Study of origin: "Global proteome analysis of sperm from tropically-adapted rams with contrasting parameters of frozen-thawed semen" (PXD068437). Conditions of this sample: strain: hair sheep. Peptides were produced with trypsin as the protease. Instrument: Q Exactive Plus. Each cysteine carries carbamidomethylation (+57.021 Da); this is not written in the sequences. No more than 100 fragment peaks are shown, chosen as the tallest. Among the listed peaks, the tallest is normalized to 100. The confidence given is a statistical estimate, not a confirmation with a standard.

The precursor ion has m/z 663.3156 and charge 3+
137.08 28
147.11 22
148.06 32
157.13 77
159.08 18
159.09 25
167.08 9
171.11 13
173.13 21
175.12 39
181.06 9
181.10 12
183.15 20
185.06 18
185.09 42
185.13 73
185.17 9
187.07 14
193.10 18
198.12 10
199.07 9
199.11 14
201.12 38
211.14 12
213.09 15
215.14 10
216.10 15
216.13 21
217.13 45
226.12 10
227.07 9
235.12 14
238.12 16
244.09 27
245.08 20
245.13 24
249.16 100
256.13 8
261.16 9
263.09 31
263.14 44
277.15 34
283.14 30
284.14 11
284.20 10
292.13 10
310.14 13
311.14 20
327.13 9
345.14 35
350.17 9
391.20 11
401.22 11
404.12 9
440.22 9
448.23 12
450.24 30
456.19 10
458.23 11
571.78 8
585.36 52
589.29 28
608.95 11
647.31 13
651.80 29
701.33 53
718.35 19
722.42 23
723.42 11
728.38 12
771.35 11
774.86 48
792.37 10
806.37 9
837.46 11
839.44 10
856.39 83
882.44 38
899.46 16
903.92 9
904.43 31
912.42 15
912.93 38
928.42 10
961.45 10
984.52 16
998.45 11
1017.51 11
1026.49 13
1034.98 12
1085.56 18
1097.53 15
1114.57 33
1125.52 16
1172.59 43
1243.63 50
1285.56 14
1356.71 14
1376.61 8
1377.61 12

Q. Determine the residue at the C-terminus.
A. Arginine, i.e. R.

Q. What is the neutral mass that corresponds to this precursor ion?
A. 1986.925 Da, i.e. (m/z − 1.00728) × 3.

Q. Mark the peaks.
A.
* 175.12 = y1+ +R
* 589.29 = y4+ +PWM
* 899.46 = y7+ +PGR
* 450.24 = y7++
* 571.78 = y9++ +NE
* 651.80 = y10++ +C
* 701.33 = y11++ +V
* 774.86 = y12++ +F
* 856.39 = y13++ +Y
* 277.15 = b2+ +YL
* 440.22 = b3+ +Y
* 882.44 = y7-NH3+
* 1125.52 = y9-NH3+
* 1285.56 = y10-NH3+
* 904.43 = y14-NH3++
* 249.16 = a2+
* 404.12 = int CNE
* 159.09 = immonium W

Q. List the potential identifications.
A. YLYFVCNEPGRPWMR
Conf.: firm, 99%
Further peaks fit a co-eluting peptide: DPPLWAWEANK [z=2] - y1+ 147.11, b2+ 213.09, y2+ 261.16, b3+ 310.14, y5+ 647.31, y6+ 718.35, y8+ 1017.51, y9+ 1114.57